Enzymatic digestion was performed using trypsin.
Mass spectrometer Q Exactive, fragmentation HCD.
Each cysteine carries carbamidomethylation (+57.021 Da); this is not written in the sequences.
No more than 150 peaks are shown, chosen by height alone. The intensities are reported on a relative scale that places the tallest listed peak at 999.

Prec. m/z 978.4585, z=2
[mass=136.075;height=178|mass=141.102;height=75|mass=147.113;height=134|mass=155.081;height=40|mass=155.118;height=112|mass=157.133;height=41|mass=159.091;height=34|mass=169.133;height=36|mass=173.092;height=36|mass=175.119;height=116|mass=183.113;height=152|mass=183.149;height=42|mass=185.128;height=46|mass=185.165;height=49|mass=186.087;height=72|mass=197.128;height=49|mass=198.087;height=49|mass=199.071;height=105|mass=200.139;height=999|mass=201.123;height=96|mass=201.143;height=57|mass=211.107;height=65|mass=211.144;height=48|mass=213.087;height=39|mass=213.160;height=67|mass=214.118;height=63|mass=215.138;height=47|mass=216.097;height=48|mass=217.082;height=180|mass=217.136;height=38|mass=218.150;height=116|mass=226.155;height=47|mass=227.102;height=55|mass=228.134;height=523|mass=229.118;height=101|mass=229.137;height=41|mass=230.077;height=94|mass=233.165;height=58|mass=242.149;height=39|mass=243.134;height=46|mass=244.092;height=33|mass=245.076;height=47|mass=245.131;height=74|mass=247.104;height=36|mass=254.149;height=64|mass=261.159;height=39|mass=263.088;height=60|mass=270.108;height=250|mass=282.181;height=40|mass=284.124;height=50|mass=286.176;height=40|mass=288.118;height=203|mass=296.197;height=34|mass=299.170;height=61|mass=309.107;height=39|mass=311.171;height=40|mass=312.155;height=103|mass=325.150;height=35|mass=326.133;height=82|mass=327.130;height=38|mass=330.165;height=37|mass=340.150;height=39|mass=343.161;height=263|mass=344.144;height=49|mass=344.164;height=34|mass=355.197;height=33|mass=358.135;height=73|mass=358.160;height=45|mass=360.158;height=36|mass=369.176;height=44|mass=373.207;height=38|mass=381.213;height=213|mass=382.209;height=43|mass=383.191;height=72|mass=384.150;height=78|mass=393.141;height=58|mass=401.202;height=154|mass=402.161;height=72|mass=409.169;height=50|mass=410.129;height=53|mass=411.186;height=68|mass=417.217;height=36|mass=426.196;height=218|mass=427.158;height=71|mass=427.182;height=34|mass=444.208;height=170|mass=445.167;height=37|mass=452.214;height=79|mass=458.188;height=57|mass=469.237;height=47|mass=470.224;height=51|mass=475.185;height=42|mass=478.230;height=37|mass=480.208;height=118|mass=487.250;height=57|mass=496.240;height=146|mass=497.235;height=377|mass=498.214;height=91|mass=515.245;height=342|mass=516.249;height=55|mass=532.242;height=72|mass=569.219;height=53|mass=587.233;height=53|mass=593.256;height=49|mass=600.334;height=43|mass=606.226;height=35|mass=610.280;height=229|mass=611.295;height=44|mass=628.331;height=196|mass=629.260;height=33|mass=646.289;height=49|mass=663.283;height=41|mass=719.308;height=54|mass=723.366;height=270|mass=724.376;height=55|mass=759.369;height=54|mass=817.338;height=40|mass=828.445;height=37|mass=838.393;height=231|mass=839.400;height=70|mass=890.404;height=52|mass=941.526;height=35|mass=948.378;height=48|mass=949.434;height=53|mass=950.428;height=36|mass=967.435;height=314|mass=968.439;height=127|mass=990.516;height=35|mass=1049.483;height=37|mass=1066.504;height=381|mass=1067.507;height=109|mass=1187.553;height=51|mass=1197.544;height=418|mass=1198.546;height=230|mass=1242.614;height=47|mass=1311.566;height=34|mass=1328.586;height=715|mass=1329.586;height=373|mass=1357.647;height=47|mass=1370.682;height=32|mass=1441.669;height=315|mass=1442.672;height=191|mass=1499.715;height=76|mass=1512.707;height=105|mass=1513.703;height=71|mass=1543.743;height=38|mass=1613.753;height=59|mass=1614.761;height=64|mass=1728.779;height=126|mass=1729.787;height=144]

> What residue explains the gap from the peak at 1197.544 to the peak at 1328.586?
Measured gap 131.042 versus residue mass 131.040: a match to methionine (M).

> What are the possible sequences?
NIDTAIMMVEDLNDYAK
Conf.: 99%

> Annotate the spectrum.
* 147.113 = y1
* 218.150 = y2
* 381.213 = y3
* 496.240 = y4
* 610.280 = y5
* 723.366 = y6
* 838.393 = y7
* 967.435 = y8
* 1066.504 = y9
* 1197.544 = y10
* 1328.586 = y11
* 1441.669 = y12
* 1512.707 = y13
* 1613.753 = y14
* 1728.779 = y15
* 228.134 = b2
* 343.161 = b3
* 444.208 = b4
* 515.245 = b5
* 628.331 = b6
* 759.369 = b7
* 890.404 = b8
* 201.123 = y2-NH3
* 478.230 = y4-H2O
* 593.256 = y5-NH3
* 1049.483 = y9-NH3
* 1311.566 = y11-NH3
* 211.107 = b2-NH3
* 325.150 = b3-H2O
* 326.133 = b3-NH3
* 426.196 = b4-H2O
* 427.182 = b4-NH3
* 497.235 = b5-H2O
* 498.214 = b5-NH3
* 200.139 = a2
* 487.250 = a5
* 600.334 = a6
* 155.081 = TA-H2O internal
* 157.133 = AI-CO internal
* 173.092 = TA internal
* 185.128 = AI internal
* 199.071 = DT-H2O internal
* 217.082 = DT internal
* 217.136 = IM-CO internal
* 229.118 = ID internal
* 230.077 = ND internal
* 245.076 = ED internal
* 245.131 = IM internal
* 263.088 = MM internal
* 270.108 = DTA-H2O internal
* 286.176 = TAI internal
* 288.118 = DTA internal
* 312.155 = IDT-H2O internal
* 330.165 = IDT internal
* 340.150 = EDL-H2O internal
* 344.144 = VED internal
* 358.160 = EDL internal
* 360.158 = MVE internal
* 393.141 = NDY internal
* 401.202 = IDTA internal
* 417.217 = TAIM internal
* 458.188 = DLND internal
* 475.185 = MVED internal
* 136.075 = immonium Y
* 201.143 = a2 isotope
* 229.137 = b2 isotope
* 344.164 = b3 isotope
* 516.249 = b5 isotope
* 724.376 = y6 isotope
* 839.400 = y7 isotope
* 968.439 = y8 isotope
* 1067.507 = y9 isotope
* 1198.546 = y10 isotope
* 1329.586 = y11 isotope
* 1442.672 = y12 isotope
* 1513.703 = y13 isotope
* 1614.761 = y14 isotope
* 1729.787 = y15 isotope

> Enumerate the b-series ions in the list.
b2, b3, b4, b5, b6, b7 and b8.

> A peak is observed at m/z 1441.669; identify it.
m/z 1441.669 is assigned as y12, that is, the last 12 residues (IMMVEDLNDYAK), charge 1+.